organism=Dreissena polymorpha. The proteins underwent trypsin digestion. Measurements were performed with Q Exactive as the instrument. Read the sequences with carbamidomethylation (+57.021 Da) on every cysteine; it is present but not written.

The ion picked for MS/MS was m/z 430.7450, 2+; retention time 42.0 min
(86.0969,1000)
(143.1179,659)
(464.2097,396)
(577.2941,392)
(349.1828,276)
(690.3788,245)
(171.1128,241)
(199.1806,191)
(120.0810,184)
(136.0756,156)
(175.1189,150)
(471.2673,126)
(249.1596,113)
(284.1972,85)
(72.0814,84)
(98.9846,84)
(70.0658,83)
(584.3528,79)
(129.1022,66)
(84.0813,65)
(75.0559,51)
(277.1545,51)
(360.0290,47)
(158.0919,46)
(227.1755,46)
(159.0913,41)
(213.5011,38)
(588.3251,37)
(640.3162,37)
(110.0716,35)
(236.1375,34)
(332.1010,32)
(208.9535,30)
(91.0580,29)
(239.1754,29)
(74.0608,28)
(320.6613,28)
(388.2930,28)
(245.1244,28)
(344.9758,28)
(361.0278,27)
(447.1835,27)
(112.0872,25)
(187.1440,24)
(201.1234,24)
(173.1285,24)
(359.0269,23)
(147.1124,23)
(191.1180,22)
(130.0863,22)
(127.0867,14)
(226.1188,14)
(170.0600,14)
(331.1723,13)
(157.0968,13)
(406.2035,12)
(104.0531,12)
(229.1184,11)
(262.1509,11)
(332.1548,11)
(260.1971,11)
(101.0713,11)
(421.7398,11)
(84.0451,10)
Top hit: GILLDSSR - 99%
Mods: none
Elemental formula: C36H65N11O13
Calculated monoisotopic mass: 859.4763 Da
Error: -1.0 ppm
Intensity explained: 67%
Bond coverage: 6 of 7
Observed mass: 859.475 Da
Annotated peaks: 175.1189: y1; 262.1509: y2; 349.1828: y3; 464.2097: y4; 577.2941: y5; 690.3788: y6; 171.1128: b2; 284.1972: b3; 158.0919: y1-NH3; 245.1244: y2-NH3; 331.1723: y3-H2O; 332.1548: y3-NH3; 447.1835: y4-NH3; 143.1179: a2; 421.7398: p-H2O(2+); 199.1806: internal IL-CO; 201.1234: internal LD-CO; 227.1755: internal IL; 229.1184: internal LD; 86.0969: imm. L/I; 112.0872: imm. R-NH3